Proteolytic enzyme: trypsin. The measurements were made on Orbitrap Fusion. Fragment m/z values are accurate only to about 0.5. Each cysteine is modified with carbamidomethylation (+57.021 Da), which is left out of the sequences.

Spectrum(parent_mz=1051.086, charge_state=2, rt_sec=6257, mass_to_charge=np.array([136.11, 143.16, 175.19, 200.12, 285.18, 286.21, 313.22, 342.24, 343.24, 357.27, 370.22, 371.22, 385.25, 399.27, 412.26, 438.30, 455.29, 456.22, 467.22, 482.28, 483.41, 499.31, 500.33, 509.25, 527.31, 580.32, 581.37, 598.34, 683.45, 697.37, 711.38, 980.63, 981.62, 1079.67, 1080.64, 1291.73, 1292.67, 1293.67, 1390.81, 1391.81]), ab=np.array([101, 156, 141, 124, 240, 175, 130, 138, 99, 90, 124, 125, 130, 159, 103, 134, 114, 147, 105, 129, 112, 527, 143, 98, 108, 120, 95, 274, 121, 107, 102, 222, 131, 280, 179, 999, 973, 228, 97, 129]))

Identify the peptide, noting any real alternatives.
AAGIGLDIVPDVGPVIDNPIR
Est. probability: 99%

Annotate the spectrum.
175.19 y1 | 385.25 y3 | 499.31 y4 | 980.63 y9 | 1079.67 y10 | 1291.73 y12 | 1390.81 y13 | 143.16 b2 | 200.12 b3 | 313.22 b4 | 370.22 b5 | 598.34 b7 | 711.38 b8 | 482.28 y4-17 | 580.32 b7-18 | 285.18 a4 | 342.24 a5 | 455.29 a6 | 683.45 a8 | 500.33 y4+i | 981.62 y9+i | 1080.64 y10+i | 1292.67 y12+i

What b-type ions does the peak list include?
b2, b3, b4, b5, b7 and b8.

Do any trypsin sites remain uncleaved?
Missed cleavages: none.

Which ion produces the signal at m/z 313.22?
It is b4 at m/z 313.22: the first 4 residues (AAGI), charge 1+.